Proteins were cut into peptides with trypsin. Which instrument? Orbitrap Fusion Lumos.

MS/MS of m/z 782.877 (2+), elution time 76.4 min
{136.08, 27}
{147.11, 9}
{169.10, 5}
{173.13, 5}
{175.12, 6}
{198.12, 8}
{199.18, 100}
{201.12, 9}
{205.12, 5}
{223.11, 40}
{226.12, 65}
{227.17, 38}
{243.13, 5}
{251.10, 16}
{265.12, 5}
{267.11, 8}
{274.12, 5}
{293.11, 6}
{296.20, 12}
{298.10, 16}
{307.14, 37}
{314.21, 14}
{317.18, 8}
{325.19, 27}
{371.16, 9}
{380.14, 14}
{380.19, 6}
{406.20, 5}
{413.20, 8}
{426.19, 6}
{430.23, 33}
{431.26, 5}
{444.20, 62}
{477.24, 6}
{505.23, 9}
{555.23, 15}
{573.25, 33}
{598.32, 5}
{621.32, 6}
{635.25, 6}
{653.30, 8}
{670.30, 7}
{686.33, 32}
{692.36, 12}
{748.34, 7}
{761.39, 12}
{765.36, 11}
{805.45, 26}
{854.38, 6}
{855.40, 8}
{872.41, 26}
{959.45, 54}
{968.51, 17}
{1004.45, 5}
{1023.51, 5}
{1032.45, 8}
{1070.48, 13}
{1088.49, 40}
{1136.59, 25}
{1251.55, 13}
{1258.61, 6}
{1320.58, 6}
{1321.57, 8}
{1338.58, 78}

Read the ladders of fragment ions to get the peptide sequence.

The precursor appears at m/z 782.877 with charge 2+; its neutral mass is 1563.739 Da.

The y ions, taken from the C-terminus, build up from water plus a proton (19.018):
y1 147.11: +128.09 = K
y2 307.14: +160.03 = C(+57.02)
y3 444.20: +137.06 = H
y4 573.25: +129.05 = E
y5 686.33: +113.08 = L/I
y6 872.41: +186.08 = W
y7 959.45: +87.04 = S
y8 1088.49: +129.04 = E
y9 1251.55: +163.06 = Y
y10 1338.58: +87.03 = S
Final y -> MH+: 226.17 = perhaps L/I + L/I

b ions in order from the N-terminus, measured from a proton (1.007):
b2 227.17: +226.16 = perhaps L/I + L/I
b3 314.21: +87.04 = S
b? 1258.61: +944.40 = an open gap
Last b ion to MH+ minus water: 288.13 = possibly C(+57.02) + K (order not shown)

What the steps support is <gap 226.16>SYESWLEHC[Carbamidomethyl]K; they leave the rest open. Leu and Ile weigh the same, so both are written L.

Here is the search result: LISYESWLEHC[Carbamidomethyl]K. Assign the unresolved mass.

Gap 226.16 -> LI (226.168)
Its calculated mass is 1563.739 Da, and the precursor gives 1563.739.

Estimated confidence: 99%
Peak labels: 147.11 (y1 +K), 307.14 (y2 +C[Carbamidomethyl]), 444.20 (y3 +H), 573.25 (y4 +E), 686.33 (y5 +L), 872.41 (y6 +W), 959.45 (y7 +S), 1088.49 (y8 +E), 1251.55 (y9 +Y), 1338.58 (y10 +S), 227.17 (b2 +LI), 314.21 (b3 +S), 1258.61 (b10), 426.19 (y3-H2O), 555.23 (y4-H2O), 1070.48 (y8-H2O), 1320.58 (y10-H2O), 296.20 (b3-H2O), 199.18 (a2), 173.13 (internal IS-CO), 201.12 (internal IS), 223.11 (internal SY-CO), 243.13 (internal LE), 251.10 (internal SY), 265.12 (internal YE-CO), 267.11 (internal EH), 274.12 (internal SW), 293.11 (internal YE), 298.10 (internal HC[Carbamidomethyl]), 380.14 (internal SYE), 380.19 (internal LEH), 136.08 (Y immonium)